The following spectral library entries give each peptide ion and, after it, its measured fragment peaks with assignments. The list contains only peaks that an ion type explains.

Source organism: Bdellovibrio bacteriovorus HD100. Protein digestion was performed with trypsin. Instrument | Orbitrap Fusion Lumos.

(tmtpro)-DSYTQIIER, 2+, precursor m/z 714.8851
175.118 401 y1
287.134 51 y2-NH3
304.161 64 y2
305.214 52 whole tag
343.195 29 int. TQI
400.218 57 y3-NH3
417.243 60 y3
420.239 222 b1
507.271 80 b2
530.328 48 y4
642.339 39 a3
658.388 39 y5
670.334 186 b3
705.878 130 precursor-H2O++
753.373 77 b4-H2O
759.434 71 y6
771.384 127 b4
871.445 49 a5
881.427 49 b5-H2O
899.439 435 b5
922.496 67 y7
984.530 31 a6
991.509 30 y8-H2O
1009.527 999 y8
1012.523 224 b6
1125.598 68 b7
P(correct): 0.99

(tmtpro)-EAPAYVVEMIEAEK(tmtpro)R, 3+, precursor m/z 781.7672
434.257 977 b1
505.294 741 b2
607.421 505 y2
673.382 999 b4
807.502 324 y4
836.447 653 b5
920.005 721 y13++
935.513 597 b6
936.541 479 y5
955.520 431 y14++
1049.629 403 y6
1180.664 469 y7
1309.706 347 y8
1408.770 612 y9
1507.850 665 y10
1670.917 369 y11
1839.011 565 y13
P(correct): 0.99

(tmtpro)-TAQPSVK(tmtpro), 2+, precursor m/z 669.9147
305.214 108 whole tag
378.268 24 a1
406.262 227 b1
449.303 38 a2
451.320 328 y1
459.287 30 b2-H2O
477.299 266 b2
550.388 119 y2
577.362 149 a3
587.346 12 b3-H2O
605.357 721 b3
637.419 70 y3
660.910 44 precursor-H2O++
661.403 42 precursor-NH3++
702.409 15 b4
716.464 35 y4-H2O
734.472 999 y4
761.444 19 a5
771.429 19 b5-H2O
789.441 93 b5
844.523 41 y5-H2O
845.504 91 y5-NH3
860.516 50 a6
862.532 59 y5
870.499 44 b6-H2O
888.508 140 b6
916.542 12 y6-NH3
933.567 121 y6
P(correct): 0.99

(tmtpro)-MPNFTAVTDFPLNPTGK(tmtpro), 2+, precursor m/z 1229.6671
212.103 35 int. PN
305.214 165 whole tag
325.186 55 int. PLN
359.171 48 int. PNF
408.260 270 a1
436.255 999 b1
451.319 118 y1
460.220 25 int. PNFT
508.341 253 y2
531.254 62 int. PNFTA
609.388 40 y3
630.327 71 b3-NH3
647.350 131 b3
688.431 60 y4-H2O
706.441 955 y4
766.424 73 a4
794.417 148 b4
803.457 28 y5-NH3
820.484 275 y5
877.457 26 b5-H2O
895.466 148 b5
933.570 44 y6
938.508 31 a6
948.495 45 b6-H2O
966.502 201 b6
1030.620 479 y7
1037.574 33 a7
1065.571 231 b7
1160.667 22 y8-NH3
1166.616 63 b8
1177.689 194 y8
1221.148 60 precursor-NH3++
1263.640 23 b9-H2O
1281.646 230 b9
1292.705 57 y9
1393.763 138 y10
1400.721 45 a10
1428.714 189 b10
1492.830 44 y11
1563.871 41 y12
1638.849 35 b12
1664.920 37 y13
1752.891 52 b13
2023.089 51 y16
P(correct): 0.99